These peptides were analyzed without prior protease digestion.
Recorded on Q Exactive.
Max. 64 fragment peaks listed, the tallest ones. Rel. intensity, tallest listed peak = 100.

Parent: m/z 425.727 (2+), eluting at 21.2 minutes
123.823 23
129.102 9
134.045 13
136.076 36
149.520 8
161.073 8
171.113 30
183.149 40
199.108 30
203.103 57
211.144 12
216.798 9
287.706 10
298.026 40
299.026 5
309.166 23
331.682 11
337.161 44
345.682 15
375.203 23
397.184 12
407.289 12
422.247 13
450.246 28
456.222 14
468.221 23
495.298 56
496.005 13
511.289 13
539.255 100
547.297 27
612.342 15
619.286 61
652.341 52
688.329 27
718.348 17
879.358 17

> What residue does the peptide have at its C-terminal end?
Residue: serine (S).

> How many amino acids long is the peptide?
A total of 9 residues.

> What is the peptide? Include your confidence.
TPIAAGHPS [confident, 99%]

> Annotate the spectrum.
ion	m/z
y6	539.255
y2	203.103
y7	652.341
AAGH internal	337.161
b2	199.108
a2	171.113
PIAAGH internal	547.297
y5	468.221
y8^2+	375.203
b6	511.289
y4	397.184

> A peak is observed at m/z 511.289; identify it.
The ion at m/z 511.289 is b6, corresponding to the first 6 residues (TPIAAG), charge 1+.

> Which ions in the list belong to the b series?
b2 and b6.

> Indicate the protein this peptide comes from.
Isocitrate dehydrogenase [NAD] subunit alpha, mitochondrial (IDH3A, P50213), residues 101 to 109.

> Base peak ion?
Ion y6 is the peak at m/z 539.255: the last 6 residues (AAGHPS), charge 1+.